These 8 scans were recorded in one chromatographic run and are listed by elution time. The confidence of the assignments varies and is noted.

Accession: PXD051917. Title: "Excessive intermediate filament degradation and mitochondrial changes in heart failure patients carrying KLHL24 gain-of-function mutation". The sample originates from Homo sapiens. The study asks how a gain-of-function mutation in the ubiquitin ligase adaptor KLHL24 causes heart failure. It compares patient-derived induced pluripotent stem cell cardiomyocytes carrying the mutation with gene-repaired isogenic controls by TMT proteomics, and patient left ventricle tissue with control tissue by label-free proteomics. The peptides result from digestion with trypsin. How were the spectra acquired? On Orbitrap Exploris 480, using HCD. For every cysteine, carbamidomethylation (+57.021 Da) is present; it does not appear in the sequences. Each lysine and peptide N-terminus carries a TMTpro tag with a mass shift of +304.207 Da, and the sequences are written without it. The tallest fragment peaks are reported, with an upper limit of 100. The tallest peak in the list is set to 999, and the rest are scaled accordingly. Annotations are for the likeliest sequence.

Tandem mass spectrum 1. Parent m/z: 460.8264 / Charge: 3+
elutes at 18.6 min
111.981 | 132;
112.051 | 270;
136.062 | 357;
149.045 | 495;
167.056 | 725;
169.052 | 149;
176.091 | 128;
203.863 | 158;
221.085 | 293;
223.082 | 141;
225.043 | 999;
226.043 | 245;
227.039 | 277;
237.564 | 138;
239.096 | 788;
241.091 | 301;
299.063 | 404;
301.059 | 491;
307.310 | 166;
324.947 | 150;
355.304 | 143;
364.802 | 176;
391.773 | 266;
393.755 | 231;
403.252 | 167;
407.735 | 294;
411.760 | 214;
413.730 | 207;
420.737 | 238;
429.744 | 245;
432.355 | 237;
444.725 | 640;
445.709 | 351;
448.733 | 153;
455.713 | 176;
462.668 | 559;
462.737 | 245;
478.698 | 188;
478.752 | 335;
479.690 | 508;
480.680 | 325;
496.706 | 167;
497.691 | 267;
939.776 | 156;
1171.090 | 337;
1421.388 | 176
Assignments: none made
Peptide call: not identified
Neutral mass: 1379.457 Da

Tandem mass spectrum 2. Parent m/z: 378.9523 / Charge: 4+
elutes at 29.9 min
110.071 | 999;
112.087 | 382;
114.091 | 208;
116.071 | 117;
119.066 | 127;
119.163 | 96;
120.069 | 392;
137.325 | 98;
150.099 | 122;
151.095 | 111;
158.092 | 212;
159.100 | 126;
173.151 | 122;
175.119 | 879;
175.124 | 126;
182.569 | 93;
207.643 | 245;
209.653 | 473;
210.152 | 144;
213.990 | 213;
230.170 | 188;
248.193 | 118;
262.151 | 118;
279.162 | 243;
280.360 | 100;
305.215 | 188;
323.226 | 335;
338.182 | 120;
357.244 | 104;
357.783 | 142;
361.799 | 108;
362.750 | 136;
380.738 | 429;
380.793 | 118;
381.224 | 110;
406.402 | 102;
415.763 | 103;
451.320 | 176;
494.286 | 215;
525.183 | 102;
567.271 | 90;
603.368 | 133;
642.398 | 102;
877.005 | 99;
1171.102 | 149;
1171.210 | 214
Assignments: none made
Peptide call: no confident match
Neutral mass: 1511.780 Da

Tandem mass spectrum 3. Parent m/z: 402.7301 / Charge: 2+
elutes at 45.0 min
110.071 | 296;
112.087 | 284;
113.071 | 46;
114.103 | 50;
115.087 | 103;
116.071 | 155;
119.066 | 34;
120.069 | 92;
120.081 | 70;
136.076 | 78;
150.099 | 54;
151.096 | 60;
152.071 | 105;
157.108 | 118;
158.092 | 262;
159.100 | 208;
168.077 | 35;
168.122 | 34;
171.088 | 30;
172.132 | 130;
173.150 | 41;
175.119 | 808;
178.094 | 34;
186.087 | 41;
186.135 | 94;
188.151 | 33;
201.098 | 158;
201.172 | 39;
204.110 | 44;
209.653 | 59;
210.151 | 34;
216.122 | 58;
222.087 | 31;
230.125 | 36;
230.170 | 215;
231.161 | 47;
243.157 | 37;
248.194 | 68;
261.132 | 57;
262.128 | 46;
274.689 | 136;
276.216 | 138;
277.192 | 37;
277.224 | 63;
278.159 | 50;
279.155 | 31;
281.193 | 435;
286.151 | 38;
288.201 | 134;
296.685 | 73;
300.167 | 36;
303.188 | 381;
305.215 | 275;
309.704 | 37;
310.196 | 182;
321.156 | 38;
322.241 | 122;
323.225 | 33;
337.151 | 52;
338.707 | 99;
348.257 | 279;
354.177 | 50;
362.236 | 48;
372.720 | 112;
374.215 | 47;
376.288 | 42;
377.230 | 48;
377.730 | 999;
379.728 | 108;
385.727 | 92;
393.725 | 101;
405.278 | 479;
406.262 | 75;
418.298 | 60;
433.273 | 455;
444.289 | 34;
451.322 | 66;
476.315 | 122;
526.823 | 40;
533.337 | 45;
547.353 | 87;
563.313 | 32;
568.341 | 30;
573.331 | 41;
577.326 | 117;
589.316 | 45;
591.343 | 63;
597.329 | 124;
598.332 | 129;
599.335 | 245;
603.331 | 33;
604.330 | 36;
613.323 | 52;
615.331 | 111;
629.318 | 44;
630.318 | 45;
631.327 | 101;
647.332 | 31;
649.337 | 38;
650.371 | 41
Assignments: none made
Peptide call: unassigned
Neutral mass: 803.446 Da

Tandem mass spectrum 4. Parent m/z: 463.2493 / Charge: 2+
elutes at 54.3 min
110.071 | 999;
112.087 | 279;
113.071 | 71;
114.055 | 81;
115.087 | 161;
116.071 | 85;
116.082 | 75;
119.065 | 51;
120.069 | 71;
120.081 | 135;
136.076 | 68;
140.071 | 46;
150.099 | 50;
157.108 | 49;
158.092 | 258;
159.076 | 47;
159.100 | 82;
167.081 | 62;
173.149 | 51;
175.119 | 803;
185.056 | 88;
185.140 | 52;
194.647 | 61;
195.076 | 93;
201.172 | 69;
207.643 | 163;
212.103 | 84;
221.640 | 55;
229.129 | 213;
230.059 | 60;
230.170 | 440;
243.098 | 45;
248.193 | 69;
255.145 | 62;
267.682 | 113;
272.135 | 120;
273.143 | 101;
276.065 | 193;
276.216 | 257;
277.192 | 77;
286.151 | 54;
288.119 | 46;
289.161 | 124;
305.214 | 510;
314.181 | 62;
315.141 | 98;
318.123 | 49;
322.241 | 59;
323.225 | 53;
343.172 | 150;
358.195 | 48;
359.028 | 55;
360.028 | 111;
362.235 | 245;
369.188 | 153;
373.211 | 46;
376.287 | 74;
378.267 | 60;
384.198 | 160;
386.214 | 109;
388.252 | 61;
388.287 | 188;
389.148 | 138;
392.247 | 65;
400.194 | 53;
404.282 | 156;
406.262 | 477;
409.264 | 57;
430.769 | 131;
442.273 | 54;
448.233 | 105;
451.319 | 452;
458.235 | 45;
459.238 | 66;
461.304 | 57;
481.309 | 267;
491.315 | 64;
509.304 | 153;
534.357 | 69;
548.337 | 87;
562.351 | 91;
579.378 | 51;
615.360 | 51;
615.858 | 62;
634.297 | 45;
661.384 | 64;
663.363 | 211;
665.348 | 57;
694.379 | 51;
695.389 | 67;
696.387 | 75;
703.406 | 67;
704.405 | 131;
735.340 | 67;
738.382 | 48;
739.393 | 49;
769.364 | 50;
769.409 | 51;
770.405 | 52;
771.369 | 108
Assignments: none made
Peptide call: unassigned
Neutral mass: 924.484 Da

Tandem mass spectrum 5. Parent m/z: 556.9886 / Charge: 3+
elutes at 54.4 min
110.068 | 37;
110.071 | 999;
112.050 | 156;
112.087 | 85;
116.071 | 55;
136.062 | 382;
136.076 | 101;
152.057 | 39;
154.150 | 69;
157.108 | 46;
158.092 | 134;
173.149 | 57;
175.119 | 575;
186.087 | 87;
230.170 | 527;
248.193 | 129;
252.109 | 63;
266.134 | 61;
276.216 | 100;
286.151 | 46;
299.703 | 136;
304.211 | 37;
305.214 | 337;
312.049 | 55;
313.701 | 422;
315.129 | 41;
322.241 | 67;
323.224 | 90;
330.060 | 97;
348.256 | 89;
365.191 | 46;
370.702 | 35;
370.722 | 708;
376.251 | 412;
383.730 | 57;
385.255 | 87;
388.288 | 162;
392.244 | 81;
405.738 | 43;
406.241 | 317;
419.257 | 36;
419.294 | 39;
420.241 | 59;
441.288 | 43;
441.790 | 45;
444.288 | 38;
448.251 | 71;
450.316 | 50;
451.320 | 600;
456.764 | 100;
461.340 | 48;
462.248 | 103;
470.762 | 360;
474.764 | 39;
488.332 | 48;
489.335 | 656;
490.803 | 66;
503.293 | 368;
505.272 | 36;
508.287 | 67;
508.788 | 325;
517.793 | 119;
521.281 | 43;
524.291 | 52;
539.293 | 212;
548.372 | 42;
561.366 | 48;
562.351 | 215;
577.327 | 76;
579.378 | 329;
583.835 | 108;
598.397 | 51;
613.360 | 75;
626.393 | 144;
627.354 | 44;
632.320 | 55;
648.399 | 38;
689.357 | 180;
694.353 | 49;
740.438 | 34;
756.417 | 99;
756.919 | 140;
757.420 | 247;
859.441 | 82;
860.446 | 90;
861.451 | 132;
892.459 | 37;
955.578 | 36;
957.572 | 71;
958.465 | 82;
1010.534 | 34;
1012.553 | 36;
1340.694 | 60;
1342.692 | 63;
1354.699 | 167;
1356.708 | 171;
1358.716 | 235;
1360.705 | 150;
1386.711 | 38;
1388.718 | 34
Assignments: none made
Peptide call: no reliable match
Neutral mass: 1667.944 Da

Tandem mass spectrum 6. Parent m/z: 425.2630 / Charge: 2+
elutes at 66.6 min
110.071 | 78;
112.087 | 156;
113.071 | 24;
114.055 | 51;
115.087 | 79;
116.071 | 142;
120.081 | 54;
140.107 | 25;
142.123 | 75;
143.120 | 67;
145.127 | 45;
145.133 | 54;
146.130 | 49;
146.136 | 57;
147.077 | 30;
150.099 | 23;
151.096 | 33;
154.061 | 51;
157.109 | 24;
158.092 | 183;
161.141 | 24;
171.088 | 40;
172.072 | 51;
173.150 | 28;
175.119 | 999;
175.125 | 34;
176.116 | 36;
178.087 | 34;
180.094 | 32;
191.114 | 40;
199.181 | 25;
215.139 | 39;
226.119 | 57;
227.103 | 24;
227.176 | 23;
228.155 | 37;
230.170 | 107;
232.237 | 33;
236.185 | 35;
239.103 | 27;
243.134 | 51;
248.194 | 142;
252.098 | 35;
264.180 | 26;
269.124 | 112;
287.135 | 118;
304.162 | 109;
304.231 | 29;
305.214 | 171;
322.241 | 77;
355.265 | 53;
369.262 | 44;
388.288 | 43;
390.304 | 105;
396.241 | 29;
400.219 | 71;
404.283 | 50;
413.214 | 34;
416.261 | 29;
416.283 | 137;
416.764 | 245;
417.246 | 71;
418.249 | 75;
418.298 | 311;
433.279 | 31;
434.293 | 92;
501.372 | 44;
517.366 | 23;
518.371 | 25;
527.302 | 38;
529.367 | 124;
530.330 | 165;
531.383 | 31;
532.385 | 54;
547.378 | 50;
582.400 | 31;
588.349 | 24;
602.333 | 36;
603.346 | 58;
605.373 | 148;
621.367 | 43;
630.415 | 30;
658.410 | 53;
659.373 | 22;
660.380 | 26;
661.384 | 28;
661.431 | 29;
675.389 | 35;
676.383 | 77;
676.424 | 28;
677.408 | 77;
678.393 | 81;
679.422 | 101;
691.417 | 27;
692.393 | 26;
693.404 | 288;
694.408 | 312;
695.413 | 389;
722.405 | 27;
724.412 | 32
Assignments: none made
Peptide call: not identified
Neutral mass: 848.511 Da

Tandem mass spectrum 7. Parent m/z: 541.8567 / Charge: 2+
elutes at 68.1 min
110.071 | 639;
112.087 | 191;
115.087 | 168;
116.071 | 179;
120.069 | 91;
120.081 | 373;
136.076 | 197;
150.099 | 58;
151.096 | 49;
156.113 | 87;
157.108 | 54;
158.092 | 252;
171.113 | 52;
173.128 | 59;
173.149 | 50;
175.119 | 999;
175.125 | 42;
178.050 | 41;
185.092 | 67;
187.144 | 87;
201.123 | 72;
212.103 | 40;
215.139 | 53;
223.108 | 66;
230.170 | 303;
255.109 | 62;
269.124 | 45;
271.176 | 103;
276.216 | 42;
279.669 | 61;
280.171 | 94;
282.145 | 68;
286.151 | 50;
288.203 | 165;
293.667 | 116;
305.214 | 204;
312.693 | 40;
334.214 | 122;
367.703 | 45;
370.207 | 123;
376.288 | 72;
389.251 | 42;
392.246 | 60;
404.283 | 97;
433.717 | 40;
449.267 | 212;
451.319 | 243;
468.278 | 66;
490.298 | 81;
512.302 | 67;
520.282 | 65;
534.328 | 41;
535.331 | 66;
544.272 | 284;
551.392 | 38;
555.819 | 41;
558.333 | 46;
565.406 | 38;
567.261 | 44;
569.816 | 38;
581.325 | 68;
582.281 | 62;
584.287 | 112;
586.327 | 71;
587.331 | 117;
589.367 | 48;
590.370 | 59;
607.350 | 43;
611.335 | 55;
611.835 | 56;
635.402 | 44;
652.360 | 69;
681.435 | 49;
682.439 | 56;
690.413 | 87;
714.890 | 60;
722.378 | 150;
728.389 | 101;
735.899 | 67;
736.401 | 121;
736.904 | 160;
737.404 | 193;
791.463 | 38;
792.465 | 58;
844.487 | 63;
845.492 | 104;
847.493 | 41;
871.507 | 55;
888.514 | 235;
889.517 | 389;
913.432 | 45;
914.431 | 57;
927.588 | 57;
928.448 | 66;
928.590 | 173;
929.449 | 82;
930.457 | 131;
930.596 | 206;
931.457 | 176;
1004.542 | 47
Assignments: none made
Peptide call: unidentified
Neutral mass: 1081.699 Da

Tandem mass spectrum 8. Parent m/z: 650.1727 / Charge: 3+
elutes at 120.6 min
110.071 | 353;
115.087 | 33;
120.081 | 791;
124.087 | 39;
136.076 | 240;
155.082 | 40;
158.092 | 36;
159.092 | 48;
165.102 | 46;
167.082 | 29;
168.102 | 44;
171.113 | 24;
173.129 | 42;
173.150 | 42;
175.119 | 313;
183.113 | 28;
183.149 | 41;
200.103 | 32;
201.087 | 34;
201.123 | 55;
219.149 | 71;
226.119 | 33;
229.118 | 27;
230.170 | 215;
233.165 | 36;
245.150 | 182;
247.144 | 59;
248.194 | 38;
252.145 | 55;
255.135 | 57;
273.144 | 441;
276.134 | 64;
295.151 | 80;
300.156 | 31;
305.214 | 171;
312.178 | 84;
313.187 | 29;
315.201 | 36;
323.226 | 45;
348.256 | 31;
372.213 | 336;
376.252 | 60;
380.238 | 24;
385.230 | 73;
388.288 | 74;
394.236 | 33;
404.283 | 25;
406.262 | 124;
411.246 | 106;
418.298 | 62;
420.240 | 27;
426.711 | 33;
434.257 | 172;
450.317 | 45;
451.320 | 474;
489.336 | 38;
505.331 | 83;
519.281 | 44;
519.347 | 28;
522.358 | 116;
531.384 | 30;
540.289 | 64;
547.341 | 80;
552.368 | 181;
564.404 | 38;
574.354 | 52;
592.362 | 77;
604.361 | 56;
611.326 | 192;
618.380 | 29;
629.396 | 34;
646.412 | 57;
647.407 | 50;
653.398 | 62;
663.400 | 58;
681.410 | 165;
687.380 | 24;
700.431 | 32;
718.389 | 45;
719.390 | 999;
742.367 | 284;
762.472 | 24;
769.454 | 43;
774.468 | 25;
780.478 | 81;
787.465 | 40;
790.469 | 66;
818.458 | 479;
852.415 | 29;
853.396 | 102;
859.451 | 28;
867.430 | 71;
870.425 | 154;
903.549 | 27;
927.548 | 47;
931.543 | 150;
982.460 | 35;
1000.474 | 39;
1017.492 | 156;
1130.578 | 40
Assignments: none made
Peptide call: no confident match
Neutral mass: 1947.496 Da